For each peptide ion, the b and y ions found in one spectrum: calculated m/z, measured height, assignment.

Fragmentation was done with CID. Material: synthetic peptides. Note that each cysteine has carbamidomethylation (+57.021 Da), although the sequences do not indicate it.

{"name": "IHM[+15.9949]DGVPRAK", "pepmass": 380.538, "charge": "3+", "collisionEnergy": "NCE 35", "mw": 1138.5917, "MZ": [126.079, 147.113, 218.150, 236.156, 251.150, 257.110, 285.621, 285.690, 314.200, 335.155, 371.714, 374.251, 398.186, 445.232, 461.732, 471.304, 497.250, 513.213, 513.761, 570.234, 570.372, 627.394, 669.302, 742.421, 766.355], "intensity": [1, 1, 1, 27, 12, 1, 10, 10, 24, 8, 10, 28, 5, 31, 1, 100, 5, 34, 34, 27, 27, 1, 7, 1, 1], "assignment": ["b2++", "y1", "y2", "y4++", "b2", "b4++", "b5++", "y5++", "y6++", "b6++", "y7++", "y3", "b3", "y8++", "b8++", "y4", "b9++", "b4", "y9++", "b5", "y5", "y6", "b6", "y7", "b7"]}

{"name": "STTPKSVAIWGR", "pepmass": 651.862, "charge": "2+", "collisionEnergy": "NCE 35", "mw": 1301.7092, "MZ": [232.140, 290.135, 387.187, 418.220, 443.256, 458.772, 507.298, 515.282, 531.304, 536.295, 557.822, 602.314, 602.341, 608.346, 701.383, 701.409, 772.420, 788.441, 885.504, 916.536, 1013.589, 1071.583, 1114.637, 1128.605], "intensity": [4, 1, 1, 16, 1, 9, 100, 1, 9, 9, 40, 26, 26, 5, 17, 17, 2, 64, 6, 11, 46, 3, 4, 4], "assignment": ["y2", "b3", "b4", "y3", "b9++", "y8++", "y9++", "b5", "y4", "b10++", "y10++", "b6", "y5", "y11++", "b7", "y6", "b8", "y7", "b9", "y8", "y9", "b10", "y10", "b11"]}

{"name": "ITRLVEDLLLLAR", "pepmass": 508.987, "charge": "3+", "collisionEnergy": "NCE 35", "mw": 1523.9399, "MZ": [175.119, 186.124, 215.139, 236.666, 246.156, 292.200, 293.208, 349.750, 356.721, 359.240, 371.240, 407.263, 414.235, 470.777, 471.785, 472.324, 484.324, 521.319, 527.319, 577.861, 583.861, 585.408, 640.403, 655.911, 675.921, 698.492, 706.435, 712.435, 813.519, 827.462, 940.546, 942.562, 1053.630, 1154.714, 1166.714], "intensity": [3, 1, 1, 4, 23, 1, 10, 2, 2, 69, 1, 1, 9, 39, 16, 100, 1, 1, 52, 1, 77, 38, 20, 2, 4, 2, 1, 6, 2, 10, 24, 2, 12, 1, 2], "assignment": ["y1", "b3++", "b2", "y4++", "y2", "b5++", "y5++", "y6++", "b6++", "y3", "b3", "y7++", "b7++", "b8++", "y8++", "y4", "b4", "y9++", "b9++", "y10++", "b10++", "y5", "b11++", "y11++", "b12++", "y6", "y12++", "b6", "y7", "b7", "b8", "y8", "b9", "y10", "b10"]}

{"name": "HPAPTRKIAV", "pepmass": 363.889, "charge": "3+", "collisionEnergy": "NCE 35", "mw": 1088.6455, "MZ": [118.063, 118.086, 189.123, 202.108, 235.119, 252.632, 293.705, 302.207, 306.156, 330.682, 344.229, 392.756, 394.730, 403.209, 428.274, 430.302, 451.272, 476.801, 486.791, 504.257, 586.404, 660.358, 687.451, 784.504, 788.453, 855.541], "intensity": [1, 1, 1, 1, 3, 1, 1, 1, 1, 1, 1, 15, 1, 1, 6, 1, 3, 100, 10, 1, 1, 1, 1, 4, 1, 1], "assignment": ["b2++", "y1", "y2", "b4++", "b2", "b5++", "y5++", "y3", "b3", "b6++", "y6++", "y7++", "b7++", "b4", "y8++", "y4", "b8++", "y9++", "b9++", "b5", "y5", "b6", "y6", "y7", "b7", "y8"]}

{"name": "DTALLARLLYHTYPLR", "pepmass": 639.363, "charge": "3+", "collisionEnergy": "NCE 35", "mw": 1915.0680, "MZ": [175.119, 193.132, 217.082, 288.119, 288.203, 325.187, 371.216, 385.256, 393.716, 401.203, 427.758, 475.248, 484.300, 514.287, 531.790, 548.319, 585.324, 588.332, 649.367, 666.383, 684.885, 701.901, 741.425, 758.443, 786.426, 814.985, 850.504, 854.509, 871.485, 901.028, 949.489, 967.594, 1062.573, 1130.657, 1175.657, 1267.716, 1368.763, 1515.879, 1531.827], "intensity": [1, 1, 4, 9, 9, 1, 7, 23, 21, 9, 3, 10, 3, 6, 2, 35, 2, 1, 65, 10, 22, 57, 10, 100, 27, 63, 75, 17, 14, 1, 18, 28, 2, 39, 1, 1, 1, 1, 1], "assignment": ["y1", "y3++", "b2", "b3", "y2", "y5++", "b7++", "y3", "y6++", "b4", "b8++", "y7++", "b9++", "b5", "y8++", "y4", "b6", "y9++", "y5", "y10++", "b12++", "y11++", "b7", "y12++", "y6", "y13++", "y14++", "b8", "b15++", "y15++", "y7", "b9", "y8", "b10", "y9", "b11", "b12", "y12", "b13"]}

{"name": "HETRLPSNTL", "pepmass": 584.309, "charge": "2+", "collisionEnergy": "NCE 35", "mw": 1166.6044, "MZ": [233.150, 267.109, 347.193, 367.701, 368.156, 411.217, 434.225, 451.259, 468.238, 515.780, 518.762, 524.258, 531.277, 637.342, 644.361, 734.394, 800.462, 821.426, 901.510, 935.469, 1030.553, 1036.517], "intensity": [5, 44, 1, 5, 5, 5, 2, 1, 36, 3, 96, 16, 43, 46, 9, 4, 12, 3, 100, 12, 48, 2], "assignment": ["y2", "b2", "y3", "b6++", "b3", "b7++", "y4", "y8++", "b8++", "y9++", "b9++", "b4", "y5", "b5", "y6", "b6", "y7", "b7", "y8", "b8", "y9", "b9"]}

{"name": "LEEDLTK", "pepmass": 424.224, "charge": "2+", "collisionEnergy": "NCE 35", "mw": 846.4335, "MZ": [147.113, 243.134, 248.160, 303.161, 361.245, 367.682, 372.177, 476.271, 487.203, 600.288, 605.314, 701.335, 734.357], "intensity": [1, 32, 2, 1, 4, 1, 2, 5, 2, 1, 100, 1, 24], "assignment": ["y1", "b2", "y2", "y5++", "y3", "y6++", "b3", "y4", "b4", "b5", "y5", "b6", "y6"]}